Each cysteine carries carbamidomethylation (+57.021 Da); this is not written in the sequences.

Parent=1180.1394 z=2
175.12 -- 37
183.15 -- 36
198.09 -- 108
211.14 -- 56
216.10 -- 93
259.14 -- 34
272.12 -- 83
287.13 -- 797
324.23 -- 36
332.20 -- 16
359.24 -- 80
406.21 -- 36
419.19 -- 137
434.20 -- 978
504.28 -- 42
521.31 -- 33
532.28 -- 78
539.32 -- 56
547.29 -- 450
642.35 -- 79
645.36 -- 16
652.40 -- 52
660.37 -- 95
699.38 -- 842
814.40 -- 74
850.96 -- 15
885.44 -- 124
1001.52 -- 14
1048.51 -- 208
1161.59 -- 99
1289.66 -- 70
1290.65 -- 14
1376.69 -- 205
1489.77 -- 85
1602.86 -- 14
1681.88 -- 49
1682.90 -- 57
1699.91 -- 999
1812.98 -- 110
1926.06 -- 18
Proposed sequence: [Carbamyl]-TAAFLLPILSQIYADGPGEALR (high, 90%)
Modifications: carbamylation on the N-terminus; Molecular formula: C108H171N27O32; Calculated mass: 2358.2583 Da; Mass error: +2.5 ppm; Share of listed intensity explained: 92%; Backbone bonds with an ion: 17 of 21; Protein's organism: Mus musculus; Precursor neutral mass: 2358.264 Da; Order not fixed by the main ion series: T1-A2, P17-E19, A20-L21
Peak identities: 175.12 = y(1), 183.15 = int(LP-28), 198.09 = b(2)-18, 211.14 = int(LP), 216.10 = b(2), 259.14 = a(3), 287.13 = b(3), 324.23 = int(LLP), 332.20 = int(AFL), 359.24 = y(3), 406.21 = a(4), 434.20 = b(4), 539.32 = int(PILSQ), 547.29 = b(5), 642.35 = y(6), 652.40 = int(PILSQI), 660.37 = b(6), 699.38 = y(7), 814.40 = y(8), 885.44 = y(9), 1048.51 = y(10), 1161.59 = y(11), 1289.66 = y(12), 1376.69 = y(13), 1489.77 = y(14), 1602.86 = y(15), 1681.88 = y(16)-18, 1699.91 = y(16), 1812.98 = y(17), 1926.06 = y(18)

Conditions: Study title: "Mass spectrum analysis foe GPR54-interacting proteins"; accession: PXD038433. Source organism: Mus musculus. Cleaved with trypsin. MS/MS on Q Exactive, fragmentation by HCD.